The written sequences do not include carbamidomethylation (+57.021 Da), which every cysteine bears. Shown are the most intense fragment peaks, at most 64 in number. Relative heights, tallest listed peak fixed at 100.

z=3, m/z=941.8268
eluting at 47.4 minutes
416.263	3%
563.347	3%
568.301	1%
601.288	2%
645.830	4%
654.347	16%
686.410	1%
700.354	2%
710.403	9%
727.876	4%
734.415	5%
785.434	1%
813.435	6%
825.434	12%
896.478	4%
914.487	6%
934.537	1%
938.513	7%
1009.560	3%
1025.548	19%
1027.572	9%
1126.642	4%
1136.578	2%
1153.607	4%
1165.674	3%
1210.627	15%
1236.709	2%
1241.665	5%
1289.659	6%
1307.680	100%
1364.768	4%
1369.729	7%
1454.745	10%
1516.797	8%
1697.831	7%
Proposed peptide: IKDEDIVTLVDQFPGQSIDFFGALR
Certainty: very high, 99%
Alternatives: none
Error: +3.4 ppm; Share of listed intensity explained: 92%; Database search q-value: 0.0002
Fragment assignments: y12 (1307.680), y9 (1025.548), y12++ (654.347), y11 (1210.627), y7 (825.434), y13 (1454.745), b9 (1027.572), y6 (710.403), b13 (1516.797), b12 (1369.729), y8 (938.513), y15 (1697.831), y12-H2O (1289.659), b7 (813.435), b8 (914.487), b11 (1241.665), y10 (1153.607), y12-NH3++ (645.830), b10 (1126.642), y13++ (727.876), b8-H2O (896.478), b9-H2O (1009.560), y4 (416.263), b5 (601.288), y10-NH3 (1136.578), y10-H2O++ (568.301)

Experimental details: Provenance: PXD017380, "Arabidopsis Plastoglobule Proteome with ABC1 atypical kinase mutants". This one is from Arabidopsis thaliana. Experimental condition: strain: Col-0; time: 2.5 weeks growth; medium: soil, 16 hour photoperiod. Cleavage enzyme: trypsin. The instrument was Q Exactive.